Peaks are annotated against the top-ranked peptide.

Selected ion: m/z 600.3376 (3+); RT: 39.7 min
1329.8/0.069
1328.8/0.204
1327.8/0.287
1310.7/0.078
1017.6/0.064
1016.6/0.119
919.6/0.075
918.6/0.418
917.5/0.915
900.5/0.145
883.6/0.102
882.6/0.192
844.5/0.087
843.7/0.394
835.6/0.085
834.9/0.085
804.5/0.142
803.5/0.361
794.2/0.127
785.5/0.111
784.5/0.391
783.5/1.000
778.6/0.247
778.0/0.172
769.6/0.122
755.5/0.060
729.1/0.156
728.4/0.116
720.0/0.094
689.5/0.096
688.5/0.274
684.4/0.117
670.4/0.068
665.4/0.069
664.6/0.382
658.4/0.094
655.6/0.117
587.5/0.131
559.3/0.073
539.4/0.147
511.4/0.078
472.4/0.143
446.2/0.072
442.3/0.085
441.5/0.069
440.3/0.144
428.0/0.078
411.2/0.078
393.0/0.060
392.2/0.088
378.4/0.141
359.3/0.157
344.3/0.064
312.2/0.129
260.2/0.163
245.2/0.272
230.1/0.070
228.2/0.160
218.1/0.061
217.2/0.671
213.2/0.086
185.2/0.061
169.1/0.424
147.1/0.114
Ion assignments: b7 783.5; y8 917.5; a2 217.2; y8 iso1 918.6; y15^2 843.7; b7 iso1 784.5; y12^2 or b12^2 664.6; y7 803.5; y12 or b12 1327.8; y6 688.5; b2 245.2; b8 882.6; y14^2 778.0; y2 260.2; y3 359.3; y8-NH3 900.5; y4 or b4 472.4; y7 iso1 804.5; y5 587.5; y9 1016.6; b12-H2O^2 or y12-H2O^2 655.6; b6 684.4; y13^2 728.4; y1 147.1; b8 iso1 883.6; y6 iso1 689.5; b7^2 392.2; y6-H2O 670.4; y9 iso1 1017.6; b3 344.3; a7 755.5
Rank 1: IMVKPDVVNDTDIVLK, 0.99
Molecular formula: C80H139N19O25S; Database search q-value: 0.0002; Taxon: Ruminiclostridium cellulolyticum; Neutral mass: 1797.991 Da

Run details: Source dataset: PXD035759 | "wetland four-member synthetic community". Experimental condition: organism: Ruminiclostridium cellulolyticum + Desulfovibrio vulgaris + Methanospirillum hungatei + Methanosaeta concilii; strain: H10 + Hildenborough + JF-1 + GP6; material: cells (quad-culture cell pellet); medium: modified VM medium with 10 g/L cellulose. Protease for the digest: trypsin. Setup: LTQ Orbitrap Elite, HCD. Fragment tolerance: 0.5 m/z.